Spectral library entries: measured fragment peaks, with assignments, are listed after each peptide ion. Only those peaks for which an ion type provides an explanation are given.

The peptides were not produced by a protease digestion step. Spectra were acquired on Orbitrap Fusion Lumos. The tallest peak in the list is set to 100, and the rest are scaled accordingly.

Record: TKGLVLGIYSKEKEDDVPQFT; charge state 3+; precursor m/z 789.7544
(120.08 | 17) "imm. F"
(226.12 | 23) "int PQ"
(230.15 | 9) "b2"
(249.12 | 4) "y2-H2O"
(267.13 | 12) "y2"
(270.18 | 4) "int GLV"
(373.19 | 7) "int PQF"
(400.25 | 3) "b4"
(475.22 | 5) "y4-NH3"
(492.24 | 24) "y4"
(499.32 | 8) "b5"
(612.41 | 6) "b6"
(669.43 | 6) "b7"
(782.51 | 7) "b8"
(1848.01 | 9) "a17"
(1857.99 | 15) "b17-H2O"
(1876.00 | 100) "b17"
(1973.04 | 6) "b18"
(2101.11 | 77) "b19"
(2138.09 | 18) "y19"
Confidence: 99%